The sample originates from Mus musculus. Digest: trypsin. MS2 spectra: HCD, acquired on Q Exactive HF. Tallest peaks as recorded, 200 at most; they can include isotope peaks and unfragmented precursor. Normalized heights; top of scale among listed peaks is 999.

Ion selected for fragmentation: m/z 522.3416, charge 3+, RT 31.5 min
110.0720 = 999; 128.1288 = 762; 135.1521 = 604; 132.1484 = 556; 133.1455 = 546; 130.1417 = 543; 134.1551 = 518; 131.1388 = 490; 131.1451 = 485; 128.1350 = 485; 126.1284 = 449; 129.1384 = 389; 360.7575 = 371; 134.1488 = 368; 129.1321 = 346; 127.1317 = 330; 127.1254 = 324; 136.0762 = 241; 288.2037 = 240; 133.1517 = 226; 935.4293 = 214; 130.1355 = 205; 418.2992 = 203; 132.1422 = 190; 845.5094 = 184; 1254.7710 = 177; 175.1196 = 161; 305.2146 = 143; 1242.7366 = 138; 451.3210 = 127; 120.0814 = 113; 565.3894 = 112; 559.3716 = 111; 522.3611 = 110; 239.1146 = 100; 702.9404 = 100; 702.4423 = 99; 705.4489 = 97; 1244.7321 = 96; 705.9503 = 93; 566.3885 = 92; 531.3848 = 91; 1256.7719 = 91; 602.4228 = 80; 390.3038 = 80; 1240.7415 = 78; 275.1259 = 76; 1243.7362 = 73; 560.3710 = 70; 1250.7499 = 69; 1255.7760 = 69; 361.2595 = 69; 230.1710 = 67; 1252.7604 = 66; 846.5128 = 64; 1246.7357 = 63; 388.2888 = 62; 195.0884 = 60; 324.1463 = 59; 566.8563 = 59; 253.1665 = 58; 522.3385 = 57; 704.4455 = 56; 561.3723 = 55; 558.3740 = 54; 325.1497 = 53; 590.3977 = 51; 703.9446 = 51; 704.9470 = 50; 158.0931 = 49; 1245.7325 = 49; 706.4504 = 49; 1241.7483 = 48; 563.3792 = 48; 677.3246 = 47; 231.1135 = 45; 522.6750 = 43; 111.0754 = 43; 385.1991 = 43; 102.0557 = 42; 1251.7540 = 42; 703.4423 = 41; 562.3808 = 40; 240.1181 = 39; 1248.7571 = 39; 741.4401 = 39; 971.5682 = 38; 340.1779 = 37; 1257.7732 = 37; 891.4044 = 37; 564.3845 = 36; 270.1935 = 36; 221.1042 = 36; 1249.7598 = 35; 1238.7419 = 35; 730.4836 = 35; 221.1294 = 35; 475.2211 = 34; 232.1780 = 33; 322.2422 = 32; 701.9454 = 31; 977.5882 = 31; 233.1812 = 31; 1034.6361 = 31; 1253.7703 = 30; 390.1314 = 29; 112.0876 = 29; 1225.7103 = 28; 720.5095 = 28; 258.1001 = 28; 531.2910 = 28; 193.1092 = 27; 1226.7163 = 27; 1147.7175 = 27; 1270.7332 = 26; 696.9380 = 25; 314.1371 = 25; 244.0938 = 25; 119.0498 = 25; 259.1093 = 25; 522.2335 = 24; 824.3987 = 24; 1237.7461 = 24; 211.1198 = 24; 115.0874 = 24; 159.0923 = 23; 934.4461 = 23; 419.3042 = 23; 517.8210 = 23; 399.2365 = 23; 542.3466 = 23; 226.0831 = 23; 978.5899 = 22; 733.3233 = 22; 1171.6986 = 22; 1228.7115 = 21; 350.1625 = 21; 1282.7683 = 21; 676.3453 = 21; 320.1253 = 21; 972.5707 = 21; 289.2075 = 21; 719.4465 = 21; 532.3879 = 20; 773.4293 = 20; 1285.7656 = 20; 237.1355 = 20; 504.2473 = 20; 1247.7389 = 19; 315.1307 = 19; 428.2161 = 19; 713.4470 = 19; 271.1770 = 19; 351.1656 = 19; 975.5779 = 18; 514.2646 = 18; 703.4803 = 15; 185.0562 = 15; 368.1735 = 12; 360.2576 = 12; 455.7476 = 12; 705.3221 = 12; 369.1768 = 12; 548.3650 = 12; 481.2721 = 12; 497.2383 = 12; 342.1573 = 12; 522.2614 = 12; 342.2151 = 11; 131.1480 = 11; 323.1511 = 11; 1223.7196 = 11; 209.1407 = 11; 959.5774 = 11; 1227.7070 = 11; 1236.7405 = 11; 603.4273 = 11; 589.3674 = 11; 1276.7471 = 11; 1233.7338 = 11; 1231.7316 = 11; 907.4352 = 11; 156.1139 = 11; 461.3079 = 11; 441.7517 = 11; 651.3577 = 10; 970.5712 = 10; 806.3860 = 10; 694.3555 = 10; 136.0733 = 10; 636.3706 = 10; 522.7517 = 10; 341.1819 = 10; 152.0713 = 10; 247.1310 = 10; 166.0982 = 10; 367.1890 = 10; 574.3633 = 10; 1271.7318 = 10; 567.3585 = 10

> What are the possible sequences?
[TMTpro]-LLAQDIRK[TMTpro]
Certainty: highly likely, 95%

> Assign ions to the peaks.
112.09 -> imm R-NH3, 126.13 -> tag reporter, 127.13 -> tag reporter, 127.13 -> tag reporter, 128.13 -> tag reporter, 128.14 -> tag reporter, 129.13 -> tag reporter, 129.14 -> tag reporter, 130.14 -> tag reporter, 130.14 -> tag reporter, 131.14 -> tag reporter, 131.15 -> tag reporter, 131.15 -> tag reporter, 132.14 -> tag reporter, 132.15 -> tag reporter, 133.15 -> tag reporter, 133.15 -> tag reporter, 134.15 -> tag reporter, 134.16 -> tag reporter, 135.15 -> tag reporter, 305.21 -> whole tag, 360.76 -> y3²⁺, 361.26 -> y3²⁺ 13C, 390.30 -> a1, 418.30 -> b1, 419.30 -> b1 13C, 451.32 -> y1, 517.82 -> y6²⁺, 522.34 -> prec³⁺, 522.68 -> prec³⁺ 13C, 531.38 -> b2, 532.39 -> b2 13C, 574.36 -> y7²⁺, 590.40 -> y2-NH3, 602.42 -> b3, 603.43 -> b3 13C, 703.48 -> y3-NH3, 720.51 -> y3, 730.48 -> b4, 845.51 -> b5, 846.51 -> b5 13C, 1034.64 -> y6, 1147.72 -> y7